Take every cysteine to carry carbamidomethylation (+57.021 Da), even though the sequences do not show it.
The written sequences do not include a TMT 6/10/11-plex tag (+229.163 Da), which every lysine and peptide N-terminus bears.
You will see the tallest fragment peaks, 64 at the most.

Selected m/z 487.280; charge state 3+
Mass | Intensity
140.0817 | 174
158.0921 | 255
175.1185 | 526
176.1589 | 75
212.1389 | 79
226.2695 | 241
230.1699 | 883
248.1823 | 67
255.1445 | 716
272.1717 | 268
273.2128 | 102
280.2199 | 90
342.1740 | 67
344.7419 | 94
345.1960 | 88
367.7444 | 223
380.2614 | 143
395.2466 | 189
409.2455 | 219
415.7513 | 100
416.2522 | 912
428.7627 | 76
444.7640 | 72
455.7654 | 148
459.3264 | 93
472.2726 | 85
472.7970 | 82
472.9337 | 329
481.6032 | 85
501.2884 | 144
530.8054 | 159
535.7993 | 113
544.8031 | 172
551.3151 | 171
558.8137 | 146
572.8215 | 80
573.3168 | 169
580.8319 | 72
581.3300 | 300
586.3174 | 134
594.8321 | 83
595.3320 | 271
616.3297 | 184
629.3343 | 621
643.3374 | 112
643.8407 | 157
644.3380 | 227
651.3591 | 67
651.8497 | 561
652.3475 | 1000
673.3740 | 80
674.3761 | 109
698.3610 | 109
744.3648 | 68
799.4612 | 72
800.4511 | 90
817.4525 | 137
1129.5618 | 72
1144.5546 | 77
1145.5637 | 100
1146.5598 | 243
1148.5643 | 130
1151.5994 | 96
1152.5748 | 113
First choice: KEN(deam)GVNSPR (near certain)
PTMs: deamidation on N3
Matched intensity: 38%
Backbone bonds with an ion: 6 of 8
Organism: Homo sapiens
Neutral mass: 1458.818 Da
Fragment annotation:
- 158.0921: y1-NH3
- 175.1185: y1
- 230.1699: tag ion
- 255.1445: y2-NH3
- 272.1717: y2
- 342.1740: y3-NH3
- 416.2522: b3++
- 444.7640: b4++
- 481.6032: precursor-NH3+++
- 551.3151: b6++
- 586.3174: b7-NH3++
- 594.8321: b7++
- 629.3343: y6
- 744.3648: y7

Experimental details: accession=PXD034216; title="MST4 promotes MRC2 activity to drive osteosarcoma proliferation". Derived from Homo sapiens. Experimental condition: strain: SaOS-2; material: osteosarcoma cells; tmt mix: MST4 overexpression and empty vector control, three replicates each. Protease used: trypsin. The peptide ions were fragmented by HCD; the mass spectrometer was Orbitrap Fusion.